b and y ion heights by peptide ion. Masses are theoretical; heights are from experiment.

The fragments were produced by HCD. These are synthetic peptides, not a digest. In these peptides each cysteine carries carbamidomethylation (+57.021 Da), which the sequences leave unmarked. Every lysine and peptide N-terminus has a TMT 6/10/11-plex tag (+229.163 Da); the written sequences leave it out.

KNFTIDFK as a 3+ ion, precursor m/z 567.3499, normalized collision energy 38
BEGIN PEAKS
294.218 = 120 = b1 2+
351.239 = 230 = b2 2+
376.231 = 70 = y4 2+
376.276 = 819 = y1
424.773 = 380 = b3 2+
475.297 = 519 = b4 2+
523.344 = 879 = y2
531.839 = 220 = b5 2+
587.428 = 70 = b1
589.353 = 999 = b6 2+
638.371 = 430 = y3
751.455 = 280 = y4
852.503 = 160 = y5
949.587 = 60 = b4
1113.614 = 100 = y7
1177.698 = 120 = b6
END PEAKS

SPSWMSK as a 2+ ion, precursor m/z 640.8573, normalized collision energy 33
BEGIN PEAKS
317.202 = 999 = b1
376.276 = 160 = y1
414.255 = 10 = b2
463.308 = 240 = y2
482.760 = 70 = y6 2+
501.287 = 80 = b3
594.348 = 190 = y3
687.366 = 70 = b4
780.428 = 60 = y4
818.407 = 50 = b5
867.460 = 40 = y5
905.439 = 20 = b6
964.512 = 330 = y6
END PEAKS

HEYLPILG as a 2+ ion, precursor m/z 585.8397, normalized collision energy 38
BEGIN PEAKS
189.123 = 140 = y2
302.207 = 70 = y3
367.229 = 150 = b1
386.713 = 200 = b4 2+
399.260 = 230 = y4
435.240 = 110 = b5 2+
496.272 = 549 = b2
659.335 = 999 = b3
772.419 = 989 = b4
869.472 = 20 = b5
982.556 = 20 = b6
END PEAKS

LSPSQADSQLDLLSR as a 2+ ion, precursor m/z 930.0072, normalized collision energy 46
BEGIN PEAKS
175.119 = 699 = y1
262.151 = 180 = y2
343.254 = 819 = b1
375.235 = 140 = y3
430.286 = 609 = b2
488.319 = 999 = y4
527.339 = 20 = b3
614.371 = 180 = b4
716.430 = 50 = y6
742.430 = 190 = b5
813.467 = 70 = b6
844.489 = 20 = y7
928.494 = 180 = b7
931.521 = 290 = y8
1015.526 = 60 = b8
1046.548 = 30 = y9
1117.585 = 30 = y10
1143.584 = 30 = b9
1332.675 = 20 = y12
1371.695 = 20 = b11
1429.728 = 30 = y13
1516.760 = 10 = y14
END PEAKS

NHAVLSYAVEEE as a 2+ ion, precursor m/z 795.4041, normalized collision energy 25
BEGIN PEAKS
148.060 = 80 = y1
277.103 = 60 = y2
406.146 = 50 = y3
426.250 = 150 = b6 2+
481.272 = 30 = b2
505.214 = 40 = y4
507.782 = 170 = b7 2+
543.301 = 999 = b8 2+
552.309 = 70 = b3
576.251 = 20 = y5
592.835 = 220 = b9 2+
651.378 = 140 = b4
657.356 = 270 = b10 2+
721.878 = 130 = b11 2+
739.314 = 20 = y6
764.462 = 150 = b5
851.494 = 80 = b6
1014.557 = 70 = b7
1085.594 = 210 = b8
1184.662 = 150 = b9
1313.705 = 60 = b10
END PEAKS

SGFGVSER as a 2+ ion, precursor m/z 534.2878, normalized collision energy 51
BEGIN PEAKS
175.119 = 999 = y1
304.162 = 70 = y2
317.202 = 180 = b1
374.224 = 380 = b2
391.194 = 60 = y3
490.262 = 30 = y4
521.292 = 430 = b3
547.283 = 70 = y5
578.314 = 839 = b4
677.382 = 80 = b5
694.352 = 30 = y6
751.373 = 50 = y7
764.414 = 20 = b6
END PEAKS

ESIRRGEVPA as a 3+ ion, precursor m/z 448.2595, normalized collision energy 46
BEGIN PEAKS
187.108 = 999 = y2
358.219 = 54 = b4 2+
359.213 = 175 = b1
436.269 = 40 = b5 2+
446.245 = 162 = b2
464.780 = 95 = b6 2+
492.783 = 40 = y9 2+
529.301 = 270 = b7 2+
559.329 = 67 = b3
628.341 = 13 = y6
715.430 = 27 = b4
END PEAKS

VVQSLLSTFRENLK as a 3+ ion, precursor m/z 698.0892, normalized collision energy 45
BEGIN PEAKS
329.239 = 999 = b1
376.276 = 509 = y1
428.307 = 509 = b2
444.777 = 30 = y5 2+
489.360 = 210 = y2
518.311 = 40 = y6 2+
556.366 = 460 = b3
568.835 = 30 = y7 2+
603.403 = 250 = y3
612.351 = 40 = y8 2+
643.398 = 739 = b4
668.893 = 30 = y9 2+
680.911 = 10 = b10 2+
725.435 = 40 = y10 2+
732.445 = 260 = y4
745.432 = 10 = b11 2+
756.482 = 460 = b5
768.951 = 50 = y11 2+
802.454 = 20 = b12 2+
832.980 = 70 = y12 2+
869.566 = 210 = b6
882.514 = 120 = y13 2+
888.546 = 30 = y5
956.598 = 80 = b7
1035.615 = 30 = y6
1057.646 = 20 = b8
1136.662 = 30 = y7
1204.714 = 20 = b9
1223.695 = 110 = y8
1336.779 = 90 = y9
1449.863 = 50 = y10
1536.895 = 80 = y11
1664.953 = 30 = y12
1764.022 = 40 = y13
END PEAKS

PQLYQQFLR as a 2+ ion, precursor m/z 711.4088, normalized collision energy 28
BEGIN PEAKS
175.119 = 999 = y1
288.203 = 80 = y2
435.271 = 80 = y3
455.282 = 360 = b2
563.330 = 70 = y4
568.366 = 410 = b3
691.389 = 150 = y5
731.429 = 320 = b4
854.452 = 240 = y6
859.488 = 220 = b5
987.546 = 300 = b6
1095.595 = 70 = y8
1134.615 = 180 = b7
1247.699 = 190 = b8
END PEAKS

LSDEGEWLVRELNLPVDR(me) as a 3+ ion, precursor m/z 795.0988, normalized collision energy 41
BEGIN PEAKS
189.135 = 999 = y1
304.162 = 40 = y2
343.254 = 150 = b1
403.230 = 20 = y3
430.286 = 50 = b2
500.283 = 190 = y4
545.313 = 250 = b3
563.322 = 20 = y9 2+
612.857 = 30 = y10 2+
613.367 = 60 = y5
669.399 = 20 = y11 2+
674.356 = 100 = b4
707.880 = 20 = b10 2+
727.410 = 120 = y6
731.377 = 100 = b5
762.438 = 140 = y12 2+
772.401 = 60 = b11 2+
828.943 = 30 = b12 2+
840.494 = 110 = y7
855.470 = 90 = y14 2+
860.420 = 410 = b6
885.965 = 260 = b13 2+
919.992 = 130 = y15 2+
942.507 = 60 = b14 2+
969.536 = 100 = y8
1021.021 = 50 = y17 2+
1046.499 = 170 = b7
1098.081 = 60 = b17 2+
1159.583 = 70 = b8
1258.652 = 30 = b9
END PEAKS

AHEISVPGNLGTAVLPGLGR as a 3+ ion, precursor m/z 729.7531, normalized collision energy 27
BEGIN PEAKS
175.119 = 12 = y1
232.140 = 37 = y2
250.153 = 12 = y5 2+
284.158 = 62 = b3 2+
340.700 = 150 = b4 2+
384.216 = 325 = b5 2+
402.246 = 37 = y4
433.750 = 112 = b6 2+
438.266 = 25 = b2
442.272 = 12 = y9 2+
482.277 = 50 = b7 2+
499.299 = 687 = y5
510.787 = 62 = b8 2+
567.309 = 112 = b3
567.809 = 387 = b9 2+
612.383 = 362 = y6
624.351 = 562 = b10 2+
652.862 = 462 = b11 2+
661.383 = 849 = y14 2+
680.393 = 137 = b4
703.385 = 137 = b12 2+
710.917 = 37 = y15 2+
711.451 = 412 = y7
738.904 = 175 = b13 2+
767.425 = 225 = b5
782.488 = 300 = y8
788.438 = 162 = b14 2+
844.980 = 25 = b15 2+
866.493 = 999 = b6
883.536 = 200 = y9
940.557 = 624 = y10
1020.568 = 37 = b8
1053.641 = 62 = y11
1134.610 = 50 = b9
1167.684 = 25 = y12
1224.706 = 25 = y13
1304.716 = 50 = b11
1321.759 = 175 = y14
END PEAKS

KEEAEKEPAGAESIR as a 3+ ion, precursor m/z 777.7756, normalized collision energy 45
BEGIN PEAKS
175.119 = 999 = y1
288.203 = 120 = y2
358.739 = 50 = b2 2+
375.235 = 390 = y3
423.260 = 60 = b3 2+
504.278 = 60 = y4
523.300 = 80 = b5 2+
575.315 = 60 = y5
587.428 = 200 = b1
632.336 = 130 = y6
643.867 = 50 = y10 2+
701.929 = 80 = b6 2+
703.373 = 60 = y7
716.471 = 160 = b2
766.450 = 90 = b7 2+
800.426 = 899 = y8
808.428 = 50 = y13 2+
845.513 = 170 = b3
879.006 = 50 = b10 2+
916.550 = 70 = b4
929.469 = 110 = y9
1045.593 = 150 = b5
END PEAKS

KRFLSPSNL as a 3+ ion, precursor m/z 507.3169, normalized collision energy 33
BEGIN PEAKS
132.102 = 247 = y1
246.145 = 124 = y2
372.268 = 21 = b2 2+
430.230 = 41 = y4
445.802 = 21 = b3 2+
502.344 = 72 = b4 2+
517.262 = 10 = y5
545.860 = 278 = b5 2+
594.387 = 21 = b6 2+
637.903 = 721 = b7 2+
694.924 = 999 = b8 2+
END PEAKS